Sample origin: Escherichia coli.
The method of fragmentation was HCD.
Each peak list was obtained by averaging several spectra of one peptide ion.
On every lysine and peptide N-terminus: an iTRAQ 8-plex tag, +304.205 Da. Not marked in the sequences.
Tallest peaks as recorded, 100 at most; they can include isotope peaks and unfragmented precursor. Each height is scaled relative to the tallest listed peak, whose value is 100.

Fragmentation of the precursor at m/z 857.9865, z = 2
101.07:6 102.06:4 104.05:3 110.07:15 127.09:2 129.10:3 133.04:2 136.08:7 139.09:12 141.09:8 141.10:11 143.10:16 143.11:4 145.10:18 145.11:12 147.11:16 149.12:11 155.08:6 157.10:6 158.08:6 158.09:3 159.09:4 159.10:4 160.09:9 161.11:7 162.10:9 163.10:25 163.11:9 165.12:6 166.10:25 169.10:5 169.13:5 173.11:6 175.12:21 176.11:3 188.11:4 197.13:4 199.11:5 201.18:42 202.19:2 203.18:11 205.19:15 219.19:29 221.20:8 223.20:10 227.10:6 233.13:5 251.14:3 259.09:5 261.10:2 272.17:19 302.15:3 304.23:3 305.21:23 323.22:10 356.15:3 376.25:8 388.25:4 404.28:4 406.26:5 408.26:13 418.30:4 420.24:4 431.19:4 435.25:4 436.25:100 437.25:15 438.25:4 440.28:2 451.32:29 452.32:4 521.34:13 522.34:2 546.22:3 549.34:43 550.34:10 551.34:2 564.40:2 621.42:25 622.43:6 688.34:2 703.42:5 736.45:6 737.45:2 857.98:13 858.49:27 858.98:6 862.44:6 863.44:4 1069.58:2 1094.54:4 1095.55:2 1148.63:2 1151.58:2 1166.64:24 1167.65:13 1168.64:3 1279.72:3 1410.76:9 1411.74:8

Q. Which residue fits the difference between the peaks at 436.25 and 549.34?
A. Difference 113.09, in line with leucine or isoleucine (L/I) (residue mass 113.08).

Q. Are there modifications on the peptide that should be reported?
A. No, none.

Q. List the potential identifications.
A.
1. MIPGFEDGIK (99%)

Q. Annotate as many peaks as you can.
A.
E immonium: 102.06
M immonium: 104.05
internal PGF: 302.15
whole tag: 305.21
a1: 408.26
internal PGFE: 431.19
b1: 436.25
b1 isotope: 437.25
b1 2nd isotope: 438.25
y1: 451.32
y1 isotope: 452.32
a2: 521.34
a2 isotope: 522.34
internal PGFED: 546.22
b2: 549.34
b2 isotope: 550.34
b2 2nd isotope: 551.34
y2: 564.40
y3: 621.42
y3 isotope: 622.43
b4: 703.42
y4: 736.45
y4 isotope: 737.45
precursor^2+: 857.98
y7: 1069.58
b7: 1094.54
b7 isotope: 1095.55
y8-H2O: 1148.63
b8: 1151.58
y8: 1166.64
y8 isotope: 1167.65
y8 2nd isotope: 1168.64
y9: 1279.72

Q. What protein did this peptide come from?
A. Trigger factor (tig, P0A850), residues 194 to 203.